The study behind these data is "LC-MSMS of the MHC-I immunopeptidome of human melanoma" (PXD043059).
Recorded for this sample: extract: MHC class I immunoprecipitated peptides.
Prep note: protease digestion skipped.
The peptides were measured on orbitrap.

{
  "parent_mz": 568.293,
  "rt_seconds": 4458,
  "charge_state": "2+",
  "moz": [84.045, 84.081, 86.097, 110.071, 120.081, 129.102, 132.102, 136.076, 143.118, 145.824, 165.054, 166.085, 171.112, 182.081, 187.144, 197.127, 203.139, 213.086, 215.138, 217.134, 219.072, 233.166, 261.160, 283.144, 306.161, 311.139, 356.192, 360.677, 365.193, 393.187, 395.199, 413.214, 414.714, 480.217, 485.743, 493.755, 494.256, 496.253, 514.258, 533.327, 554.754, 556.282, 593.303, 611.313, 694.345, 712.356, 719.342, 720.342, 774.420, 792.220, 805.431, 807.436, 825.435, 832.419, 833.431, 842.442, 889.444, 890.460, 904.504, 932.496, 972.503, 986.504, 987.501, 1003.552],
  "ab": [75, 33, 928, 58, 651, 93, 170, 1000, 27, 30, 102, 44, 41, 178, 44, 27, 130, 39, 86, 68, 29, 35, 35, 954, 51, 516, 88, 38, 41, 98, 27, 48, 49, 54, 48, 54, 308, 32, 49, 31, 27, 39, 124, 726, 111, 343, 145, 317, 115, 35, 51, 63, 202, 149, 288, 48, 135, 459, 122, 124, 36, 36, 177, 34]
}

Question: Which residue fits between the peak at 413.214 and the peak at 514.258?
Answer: The observed gap, 101.044, agrees with the residue mass of threonine (T), 101.048.

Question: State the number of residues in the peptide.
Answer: 10 amino acid residues.

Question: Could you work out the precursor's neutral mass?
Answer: 1134.571 Da, i.e. (m/z − 1.00728) × 2.

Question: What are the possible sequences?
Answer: YFITPTGHSL, probability 0.99

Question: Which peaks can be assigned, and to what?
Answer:
| m/z | ion |
|---|---|
| 86.097 | immonium L/I |
| 110.071 | immonium H |
| 120.081 | immonium F |
| 132.102 | y1 |
| 136.076 | immonium Y |
| 187.144 | int IT-CO |
| 197.127 | int IT-H2O |
| 215.138 | int IT |
| 233.166 | int FI-CO |
| 261.160 | int FI |
| 283.144 | a2 |
| 306.161 | y6++ |
| 311.139 | b2 |
| 356.192 | y3 |
| 393.187 | int PTGH |
| 395.199 | y4-H2O |
| 413.214 | y4 |
| 480.217 | int PTGHS |
| 496.253 | y5-H2O |
| 514.258 | y5 |
| 593.303 | y6-H2O |
| 611.313 | y6 |
| 694.345 | y7-H2O |
| 712.356 | y7 |
| 807.436 | y8-H2O |
| 825.435 | y8 |
| 972.503 | y9 |